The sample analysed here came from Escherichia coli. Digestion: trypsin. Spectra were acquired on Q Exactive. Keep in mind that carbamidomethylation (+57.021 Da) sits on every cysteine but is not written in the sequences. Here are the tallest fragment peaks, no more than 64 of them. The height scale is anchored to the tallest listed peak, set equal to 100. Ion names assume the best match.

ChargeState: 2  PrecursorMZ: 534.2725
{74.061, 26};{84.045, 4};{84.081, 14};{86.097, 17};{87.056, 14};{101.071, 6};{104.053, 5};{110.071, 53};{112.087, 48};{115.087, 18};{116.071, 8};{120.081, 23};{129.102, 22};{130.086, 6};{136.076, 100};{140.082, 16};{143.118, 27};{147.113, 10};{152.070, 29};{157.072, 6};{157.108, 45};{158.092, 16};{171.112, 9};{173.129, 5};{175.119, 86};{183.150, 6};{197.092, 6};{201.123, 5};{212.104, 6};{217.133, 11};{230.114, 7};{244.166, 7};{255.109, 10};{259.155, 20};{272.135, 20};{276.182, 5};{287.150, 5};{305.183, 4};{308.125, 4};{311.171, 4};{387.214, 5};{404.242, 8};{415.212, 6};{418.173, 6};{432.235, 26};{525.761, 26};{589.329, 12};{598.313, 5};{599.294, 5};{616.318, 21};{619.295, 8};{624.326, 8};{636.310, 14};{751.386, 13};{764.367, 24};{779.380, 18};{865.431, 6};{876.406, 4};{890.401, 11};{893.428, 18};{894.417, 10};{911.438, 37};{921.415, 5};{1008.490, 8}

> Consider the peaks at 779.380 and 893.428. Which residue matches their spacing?
The interval measures 114.048 and matches asparagine (N), residue mass 114.043.

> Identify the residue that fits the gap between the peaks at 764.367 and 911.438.
With a residue mass of 147.068, phenylalanine (F) matches the gap of 147.071.

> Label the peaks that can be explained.
| m/z | ion |
|---|---|
| 175.119 | y1 +R |
| 636.310 | y5 |
| 764.367 | y7 +GA |
| 911.438 | y8 +F |
| 432.235 | b4 |
| 616.318 | b6 +PS |
| 779.380 | b7 +Y |
| 893.428 | b8 +N |
| 157.108 | y1-H2O |
| 158.092 | y1-NH3 |
| 272.135 | y2-NH3 |
| 894.417 | y8-NH3 |
| 287.150 | b2-NH3 |
| 415.212 | b4-NH3 |
| 598.313 | b6-H2O |
| 599.294 | b6-NH3 |
| 876.406 | b8-NH3 |
| 276.182 | a2 |
| 404.242 | a4 |
| 751.386 | a7 |
| 865.431 | a8 |
| 525.761 | precursor-NH3++ |
| 87.056 | Imm-N |
| 112.087 | Imm-R-NH3 |
| 120.081 | Imm-F |
| 136.076 | Imm-Y |

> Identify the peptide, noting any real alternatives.
RFGAPSYNR (very strong)